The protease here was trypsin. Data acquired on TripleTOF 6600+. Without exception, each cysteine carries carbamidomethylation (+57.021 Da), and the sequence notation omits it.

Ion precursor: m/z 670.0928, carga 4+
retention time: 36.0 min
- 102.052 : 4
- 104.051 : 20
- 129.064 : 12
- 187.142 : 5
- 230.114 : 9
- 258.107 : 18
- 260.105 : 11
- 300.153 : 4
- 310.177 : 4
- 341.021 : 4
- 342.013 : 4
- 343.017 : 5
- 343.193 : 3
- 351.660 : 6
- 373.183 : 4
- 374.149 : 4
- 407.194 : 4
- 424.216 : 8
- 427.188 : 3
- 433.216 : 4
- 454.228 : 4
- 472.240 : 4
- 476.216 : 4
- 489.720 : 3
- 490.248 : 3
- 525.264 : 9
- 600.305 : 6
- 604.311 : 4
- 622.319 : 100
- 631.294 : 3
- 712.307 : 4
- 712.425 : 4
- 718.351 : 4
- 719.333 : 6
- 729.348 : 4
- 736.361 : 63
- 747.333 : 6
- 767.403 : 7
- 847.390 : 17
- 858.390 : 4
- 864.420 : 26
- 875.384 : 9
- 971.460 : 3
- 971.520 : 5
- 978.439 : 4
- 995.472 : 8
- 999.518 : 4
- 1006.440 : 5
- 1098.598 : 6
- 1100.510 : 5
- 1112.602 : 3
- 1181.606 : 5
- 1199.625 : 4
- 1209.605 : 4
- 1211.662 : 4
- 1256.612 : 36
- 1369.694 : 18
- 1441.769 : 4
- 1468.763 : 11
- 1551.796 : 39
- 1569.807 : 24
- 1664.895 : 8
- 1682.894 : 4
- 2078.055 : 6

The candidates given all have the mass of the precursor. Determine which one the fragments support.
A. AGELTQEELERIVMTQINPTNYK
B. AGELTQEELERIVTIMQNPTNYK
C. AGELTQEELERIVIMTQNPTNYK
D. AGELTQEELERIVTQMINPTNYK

AGELTQEELERIVTIMQNPTNYK (B). In terms of matched b and y ions, the counts are 19 for A, 23 for B, 20 for C and 20 for D.

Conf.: very strong
Assignments: 310.177 is y2, 424.216 is y3, 525.264 is y4, 622.319 is y5, 736.361 is y6, 864.420 is y7, 995.472 is y8, 1209.605 is y10, 2078.055 is y17, 129.064 is b2, 258.107 is b3, 472.240 is b5, 600.305 is b6, 729.348 is b7, 858.390 is b8, 971.460 is b9, 1100.510 is b10, 1256.612 is b11, 1369.694 is b12, 1468.763 is b13, 1569.807 is b14, 1682.894 is b15, 971.520 is b17++, 407.194 is y3-NH3, 604.311 is y5-H2O, 718.351 is y6-H2O, 719.333 is y6-NH3, 847.390 is y7-NH3, 978.439 is y8-NH3, 489.720 is y8-NH3++, 454.228 is b5-H2O, 712.307 is b7-NH3, 1551.796 is b14-H2O, 1664.895 is b15-H2O, 230.114 is a3, 260.105 is internal MQ, 300.153 is internal GEL, 374.149 is internal MQN, 476.216 is internal PTNY, 104.051 is imm M